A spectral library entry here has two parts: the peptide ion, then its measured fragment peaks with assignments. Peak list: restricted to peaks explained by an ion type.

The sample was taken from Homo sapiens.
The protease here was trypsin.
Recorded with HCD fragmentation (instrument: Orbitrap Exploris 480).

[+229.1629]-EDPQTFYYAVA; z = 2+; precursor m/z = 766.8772
120.081	58	Imm-F
136.076	100	Imm-Y
171.113	4	y2-H2O
189.124	8	y2
230.170	32	tag ion
235.107	6	int. YA
299.139	10	int. YY-CO
327.133	5	int. YY
359.214	4	b1
474.239	48	b2
699.348	23	b4
772.405	5	a5
782.387	47	b5-H2O
800.397	34	b5
919.469	9	a6
929.451	10	b6-H2O
947.465	53	b6
1110.530	26	b7
1273.598	4	b8
Probability correct: 0.99

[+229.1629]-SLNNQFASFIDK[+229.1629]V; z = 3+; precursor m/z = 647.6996
120.081	100	Imm-F
230.170	39	tag ion
317.202	14	b1
430.287	15	b2
475.344	34	y2
544.330	30	b3
590.371	25	y3
658.371	17	b4
703.456	24	y4
758.438	10	a5
769.409	4	b5-NH3
786.429	37	b5
850.523	8	y5
933.503	8	b6
937.554	12	y6
1004.538	6	b7
1008.595	9	y7
1073.557	6	b8-H2O
1091.578	5	b8
Probability correct: 0.99

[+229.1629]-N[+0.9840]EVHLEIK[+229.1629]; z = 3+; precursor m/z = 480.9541
110.071	100	Imm-H
215.139	3	int. LE-CO
223.155	3	int. HL-CO
230.170	24	tag ion
243.135	3	int. LE
251.152	2	int. HL
345.196	15	b1
355.687	21	b4²⁺
376.276	34	y1
412.229	3	b5²⁺
434.774	3	y5²⁺
474.240	37	b2
476.748	6	b6²⁺
489.360	24	y2
545.313	20	a3
573.308	65	b3
600.397	7	y3-H2O
618.402	33	y3
682.373	5	a4
710.367	13	b4
731.485	20	y4
Probability correct: 0.99